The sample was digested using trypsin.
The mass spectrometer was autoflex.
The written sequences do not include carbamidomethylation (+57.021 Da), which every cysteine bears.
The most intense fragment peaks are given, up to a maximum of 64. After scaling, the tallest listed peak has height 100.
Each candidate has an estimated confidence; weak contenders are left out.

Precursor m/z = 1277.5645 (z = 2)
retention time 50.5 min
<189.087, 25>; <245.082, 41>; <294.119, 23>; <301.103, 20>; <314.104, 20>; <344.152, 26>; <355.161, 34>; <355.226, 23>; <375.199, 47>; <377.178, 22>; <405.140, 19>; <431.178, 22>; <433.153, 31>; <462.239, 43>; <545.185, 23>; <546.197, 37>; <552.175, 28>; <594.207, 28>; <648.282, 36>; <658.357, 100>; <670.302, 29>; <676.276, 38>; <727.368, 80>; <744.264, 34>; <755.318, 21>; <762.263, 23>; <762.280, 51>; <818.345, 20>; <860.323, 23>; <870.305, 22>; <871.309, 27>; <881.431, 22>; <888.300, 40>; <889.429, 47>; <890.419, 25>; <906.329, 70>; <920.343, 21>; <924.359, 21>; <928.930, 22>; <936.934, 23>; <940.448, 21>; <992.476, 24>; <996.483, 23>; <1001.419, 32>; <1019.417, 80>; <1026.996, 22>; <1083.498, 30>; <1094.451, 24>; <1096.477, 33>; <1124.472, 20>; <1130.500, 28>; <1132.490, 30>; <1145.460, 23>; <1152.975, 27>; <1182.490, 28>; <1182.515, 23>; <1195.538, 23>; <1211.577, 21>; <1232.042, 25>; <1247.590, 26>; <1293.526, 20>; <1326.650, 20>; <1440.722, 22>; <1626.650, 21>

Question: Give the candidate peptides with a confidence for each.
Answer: DEVSDTDSGIILQSGPDS[+79.9663]PVSPMK
Match confidence: 0.99

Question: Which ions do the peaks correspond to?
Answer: {"b3": 344.152, "y3": 375.199, "b4": 431.178, "y4": 462.239, "b5": 546.197, "y6": 658.357, "y7-H3PO4": 727.368, "b7-H2O": 744.264, "b7": 762.280, "b9": 906.329, "y10-H3PO4": 996.483, "b10-H2O": 1001.419, "b10": 1019.417, "y11-H3PO4": 1083.498, "y10": 1094.451, "b11": 1132.490, "y12-H3PO4": 1211.577}